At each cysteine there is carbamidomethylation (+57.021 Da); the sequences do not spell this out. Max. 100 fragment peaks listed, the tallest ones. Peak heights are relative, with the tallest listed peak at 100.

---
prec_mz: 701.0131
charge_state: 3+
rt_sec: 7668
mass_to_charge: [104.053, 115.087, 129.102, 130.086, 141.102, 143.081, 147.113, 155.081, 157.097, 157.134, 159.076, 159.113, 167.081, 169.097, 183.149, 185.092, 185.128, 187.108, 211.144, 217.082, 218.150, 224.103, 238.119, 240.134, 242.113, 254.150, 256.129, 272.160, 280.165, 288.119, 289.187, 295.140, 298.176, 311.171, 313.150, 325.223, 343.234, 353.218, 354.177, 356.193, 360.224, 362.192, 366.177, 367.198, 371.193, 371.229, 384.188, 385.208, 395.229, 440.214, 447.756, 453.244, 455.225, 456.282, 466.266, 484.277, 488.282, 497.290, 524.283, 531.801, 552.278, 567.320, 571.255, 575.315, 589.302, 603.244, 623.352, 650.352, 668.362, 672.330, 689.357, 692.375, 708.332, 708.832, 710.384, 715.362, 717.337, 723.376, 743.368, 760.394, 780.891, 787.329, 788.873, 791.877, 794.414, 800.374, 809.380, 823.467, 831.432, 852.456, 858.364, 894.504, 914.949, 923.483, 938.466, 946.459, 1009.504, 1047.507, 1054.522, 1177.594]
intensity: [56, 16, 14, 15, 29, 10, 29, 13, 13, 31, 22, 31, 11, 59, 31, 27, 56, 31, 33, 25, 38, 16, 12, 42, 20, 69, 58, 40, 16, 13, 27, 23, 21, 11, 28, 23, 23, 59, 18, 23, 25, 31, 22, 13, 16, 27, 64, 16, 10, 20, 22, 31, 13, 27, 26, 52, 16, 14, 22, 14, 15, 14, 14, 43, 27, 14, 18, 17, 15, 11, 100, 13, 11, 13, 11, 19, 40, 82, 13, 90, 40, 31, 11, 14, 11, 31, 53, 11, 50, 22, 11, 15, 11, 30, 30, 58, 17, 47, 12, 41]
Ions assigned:
104.053  immonium M
115.087  internal AA-CO
129.102  y1-H2O
130.086  y1-NH3
143.081  internal AA
147.113  y1
157.097  internal SP-CO
159.076  internal SA
159.113  a2
167.081  internal SP-H2O
169.097  b2-H2O
183.149  internal PL-CO
185.092  internal SP
187.108  b2
211.144  internal PL
217.082  internal TD
218.150  y2
256.129  b3-H2O
272.160  y3-NH3
280.165  internal SPL-H2O
288.119  internal TDA
289.187  y3
298.176  internal SPL
360.224  y4
371.193  b4
385.208  internal SSPL
395.229  internal SPLP
440.214  internal PSPSA
456.282  a5
466.266  b5-H2O
484.277  b5
488.282  y5
571.255  internal PSPSAM
575.315  y6
603.244  internal PSAMTD
650.352  b7-H2O
668.362  b7
672.330  y7-NH3
689.357  y7
708.332  y15-H2O++
708.832  y15-H2O++ M+1
717.337  y15++
743.368  y8-NH3
760.394  y8
800.374  y17-H2O++
809.380  y17++
831.432  y9
923.483  b10
946.459  y10
1047.507  y11
1054.522  b11
Call: VSSPLPSPSAMTDAANSQAAAK
Confidence in the match: very high, 99%
Formula: C87H145N25O33S
Cleavages seen: 16 of 21
Species: Homo sapiens
Neutral mass: 2100.017 Da

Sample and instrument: The sample derives from Homo sapiens. Sample details: material: cells; strain: 143B.TK- and its rho0 derivative (mixed); method: SILAC labelling, Q Exactive; silac mix: rho0 cells versus parental 143B.TK- cells. Digest: trypsin. Precursor fragmentation: HCD.